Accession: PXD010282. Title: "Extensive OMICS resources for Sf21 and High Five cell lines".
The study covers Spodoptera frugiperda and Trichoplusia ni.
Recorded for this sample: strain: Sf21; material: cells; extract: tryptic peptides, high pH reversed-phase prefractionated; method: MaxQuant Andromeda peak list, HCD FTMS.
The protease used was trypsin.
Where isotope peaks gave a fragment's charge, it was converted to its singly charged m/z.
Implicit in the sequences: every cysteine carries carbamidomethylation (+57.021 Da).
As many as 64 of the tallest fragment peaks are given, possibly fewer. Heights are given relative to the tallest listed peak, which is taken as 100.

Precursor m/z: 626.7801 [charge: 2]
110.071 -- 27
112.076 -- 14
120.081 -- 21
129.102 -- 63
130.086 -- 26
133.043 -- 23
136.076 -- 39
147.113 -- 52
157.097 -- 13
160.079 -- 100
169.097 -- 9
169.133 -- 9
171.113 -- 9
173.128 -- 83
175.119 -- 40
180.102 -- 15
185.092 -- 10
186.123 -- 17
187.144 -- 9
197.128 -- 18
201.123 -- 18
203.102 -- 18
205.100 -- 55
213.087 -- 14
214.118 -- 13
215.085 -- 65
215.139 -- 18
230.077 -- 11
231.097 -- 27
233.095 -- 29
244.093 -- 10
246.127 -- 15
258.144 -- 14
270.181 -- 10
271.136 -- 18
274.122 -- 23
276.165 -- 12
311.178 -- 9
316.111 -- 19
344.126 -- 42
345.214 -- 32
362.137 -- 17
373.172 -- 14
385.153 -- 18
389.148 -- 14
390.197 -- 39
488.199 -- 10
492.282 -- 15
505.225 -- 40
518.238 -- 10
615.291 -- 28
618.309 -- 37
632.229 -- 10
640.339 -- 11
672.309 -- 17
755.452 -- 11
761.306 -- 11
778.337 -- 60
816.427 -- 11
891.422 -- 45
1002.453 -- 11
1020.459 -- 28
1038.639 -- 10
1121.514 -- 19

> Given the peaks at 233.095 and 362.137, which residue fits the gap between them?
The spacing of 129.042 matches glutamate (E), whose residue mass is 129.043.

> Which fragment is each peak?
y1-H2O: 129.10
y1-NH3: 130.09
Imm-C(cam): 133.04
y1: 147.11
a2: 205.10
b2-H2O: 215.09
b2: 233.10
y2-H2O: 258.14
b3-H2O: 344.13
b3: 362.14
y3-NH3: 373.17
CLD internal: 389.15
y3: 390.20
y4-NH3: 488.20
y4: 505.23
y5: 618.31
y6-NH3: 761.31
y6: 778.34
y7: 891.42
y8-H2O: 1002.45
y8: 1020.46
y9: 1121.51

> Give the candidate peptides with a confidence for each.
MTELCLDNEK
Estimated confidence: near certain, 99%
Close rivals: none

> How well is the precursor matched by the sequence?
m/z (calc) = 626.7810; error = -1.5 ppm.

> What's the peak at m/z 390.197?
The identity of the m/z 390.197 peak is y3: the last 3 residues (NEK), charge 1+.

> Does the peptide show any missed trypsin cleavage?
No site was missed.